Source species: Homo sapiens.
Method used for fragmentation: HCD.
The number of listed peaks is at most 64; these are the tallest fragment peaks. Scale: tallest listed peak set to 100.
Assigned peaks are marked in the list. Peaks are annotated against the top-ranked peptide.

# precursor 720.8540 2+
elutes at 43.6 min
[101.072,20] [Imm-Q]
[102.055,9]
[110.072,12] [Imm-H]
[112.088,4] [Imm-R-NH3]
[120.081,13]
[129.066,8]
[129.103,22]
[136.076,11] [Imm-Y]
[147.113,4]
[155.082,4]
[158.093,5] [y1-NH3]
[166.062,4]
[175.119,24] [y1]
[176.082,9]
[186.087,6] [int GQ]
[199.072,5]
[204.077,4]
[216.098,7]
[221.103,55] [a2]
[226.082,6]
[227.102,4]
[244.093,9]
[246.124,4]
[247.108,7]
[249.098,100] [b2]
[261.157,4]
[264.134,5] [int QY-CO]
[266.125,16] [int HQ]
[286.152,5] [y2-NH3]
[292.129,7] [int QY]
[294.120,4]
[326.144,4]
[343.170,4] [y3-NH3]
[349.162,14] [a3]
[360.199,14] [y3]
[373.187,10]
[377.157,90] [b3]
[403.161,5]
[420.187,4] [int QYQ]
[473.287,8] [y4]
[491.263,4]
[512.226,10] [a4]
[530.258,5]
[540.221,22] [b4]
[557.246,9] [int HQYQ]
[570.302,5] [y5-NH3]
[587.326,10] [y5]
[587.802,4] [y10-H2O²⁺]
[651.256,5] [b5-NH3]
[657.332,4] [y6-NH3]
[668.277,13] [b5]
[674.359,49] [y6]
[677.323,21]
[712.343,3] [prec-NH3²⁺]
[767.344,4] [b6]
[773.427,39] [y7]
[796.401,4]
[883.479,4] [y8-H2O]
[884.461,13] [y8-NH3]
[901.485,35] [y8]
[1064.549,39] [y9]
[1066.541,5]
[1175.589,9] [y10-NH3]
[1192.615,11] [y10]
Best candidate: (pyro)-QHQYQVSNLGQR
Match confidence: 99%
Calculated monoisotopic mass: 1439.6906 Da
Source protein: Integrin alpha-M (ITGAM, P11215)
Location: 952-963
Species: Homo sapiens
Order not shown by the fragments: Q1-H2, G10-Q11